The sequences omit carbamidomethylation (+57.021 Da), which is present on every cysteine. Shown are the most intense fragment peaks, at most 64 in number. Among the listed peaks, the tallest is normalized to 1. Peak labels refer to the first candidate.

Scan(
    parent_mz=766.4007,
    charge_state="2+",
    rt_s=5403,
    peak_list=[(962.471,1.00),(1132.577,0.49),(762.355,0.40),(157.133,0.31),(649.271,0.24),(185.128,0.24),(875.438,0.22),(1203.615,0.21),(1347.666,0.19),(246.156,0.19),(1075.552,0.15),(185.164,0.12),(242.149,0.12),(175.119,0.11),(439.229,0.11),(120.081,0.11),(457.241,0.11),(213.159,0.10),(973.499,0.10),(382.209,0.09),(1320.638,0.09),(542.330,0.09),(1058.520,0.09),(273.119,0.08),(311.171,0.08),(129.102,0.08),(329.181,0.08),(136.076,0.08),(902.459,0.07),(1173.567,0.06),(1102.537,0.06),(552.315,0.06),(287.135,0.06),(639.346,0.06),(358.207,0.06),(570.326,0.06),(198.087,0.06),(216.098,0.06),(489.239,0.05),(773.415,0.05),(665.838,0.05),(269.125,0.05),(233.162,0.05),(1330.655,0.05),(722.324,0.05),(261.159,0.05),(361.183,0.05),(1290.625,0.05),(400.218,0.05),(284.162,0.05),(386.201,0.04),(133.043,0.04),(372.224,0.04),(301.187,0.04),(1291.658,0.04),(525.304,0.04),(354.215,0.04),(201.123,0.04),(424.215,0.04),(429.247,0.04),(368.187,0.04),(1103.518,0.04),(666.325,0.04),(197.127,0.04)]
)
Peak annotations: C(cam) immonium (133.043), a2 (157.133), y1 (175.119), b2 (185.128), int(GSA-18) (198.087), int(IS) (201.123), int(GSA) (216.098), b3 (242.149), y2 (246.156), int(GSAG) (273.119), a4 (301.187), b4-18 (311.171), b4 (329.181), y3 (361.183), a5 (372.224), b5-18 (382.209), b5 (400.218), a6 (429.247), b6-18 (439.229), b6 (457.241), y4 (489.239), a7 (542.330), b7-18 (552.315), b7 (570.326), b8-18 (639.346), y5 (649.271), y6 (762.355), y7 (875.438), y8 (962.471), y9-17 (1058.520), y9 (1075.552), y10 (1132.577), y11 (1203.615), y13 (1347.666)
Likeliest peptide: ALGSAGISILCQDAR
Confidence in the match: near certain, 99%
PTMs: only the fixed ones | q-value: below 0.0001 | Precursor neutral mass: 1530.787 Da | Order not shown by the fragments: A1-L2

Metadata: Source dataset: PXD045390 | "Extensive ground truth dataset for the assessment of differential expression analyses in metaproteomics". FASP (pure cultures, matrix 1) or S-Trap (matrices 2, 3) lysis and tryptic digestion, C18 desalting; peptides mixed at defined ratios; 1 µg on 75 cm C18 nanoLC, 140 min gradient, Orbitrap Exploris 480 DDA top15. The sample was digested using trypsin. MS instrument: Orbitrap Exploris 480 | fragmentation: HCD.